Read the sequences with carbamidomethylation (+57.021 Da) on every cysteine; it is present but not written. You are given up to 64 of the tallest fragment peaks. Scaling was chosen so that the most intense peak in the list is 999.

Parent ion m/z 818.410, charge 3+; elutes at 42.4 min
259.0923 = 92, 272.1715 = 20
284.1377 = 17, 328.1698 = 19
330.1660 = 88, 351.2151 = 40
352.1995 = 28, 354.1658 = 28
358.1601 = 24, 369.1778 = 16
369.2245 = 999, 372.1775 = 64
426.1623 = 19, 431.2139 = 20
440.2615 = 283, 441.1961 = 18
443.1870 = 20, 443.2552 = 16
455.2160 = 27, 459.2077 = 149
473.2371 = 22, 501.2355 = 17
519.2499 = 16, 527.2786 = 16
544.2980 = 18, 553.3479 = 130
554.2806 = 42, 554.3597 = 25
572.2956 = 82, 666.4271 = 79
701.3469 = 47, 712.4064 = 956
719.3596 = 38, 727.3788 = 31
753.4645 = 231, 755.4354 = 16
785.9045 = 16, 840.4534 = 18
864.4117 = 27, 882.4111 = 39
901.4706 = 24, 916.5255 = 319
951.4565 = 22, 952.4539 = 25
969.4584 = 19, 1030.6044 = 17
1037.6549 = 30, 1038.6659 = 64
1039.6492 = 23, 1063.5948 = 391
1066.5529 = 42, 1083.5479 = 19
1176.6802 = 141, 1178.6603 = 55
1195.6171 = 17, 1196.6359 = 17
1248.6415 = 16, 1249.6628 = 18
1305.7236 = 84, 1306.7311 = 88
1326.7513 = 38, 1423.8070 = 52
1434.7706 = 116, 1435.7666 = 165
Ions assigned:
727.3788 → y(7)
840.4534 → y(8) +L
785.9045 → y(15)(2+)
443.1870 → b(5)
426.1623 → b(5)-NH3
Candidate sequences: {"GDGNVPMVLPGFNTDVLGAGFTFK": 0.60}
Probably mixed in: TVEELFYSLLAPPR, 2+, precursor 817.94. Ions: y(2) 272.1715, b(3) 330.1660, y(3) 369.2245, y(4) 440.2615, b(4) 459.2077, y(5) 553.3479, b(5) 572.2956, y(6) 666.4271, b(6) 719.3596, y(7) 753.4645, y(8) 916.5255, b(8) 969.4584, y(9) 1063.5948, y(10) 1176.6802, b(10) 1195.6171, y(11) 1305.7236, y(12) 1434.7706

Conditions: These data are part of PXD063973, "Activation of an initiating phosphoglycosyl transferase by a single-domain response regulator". organism=Myxococcus xanthus DK 1622. Sample details: strain: DK1622 background; material: cells. Digestion: trypsin. The fragmentation method was HCD, and the measurements were made on Orbitrap Exploris 480.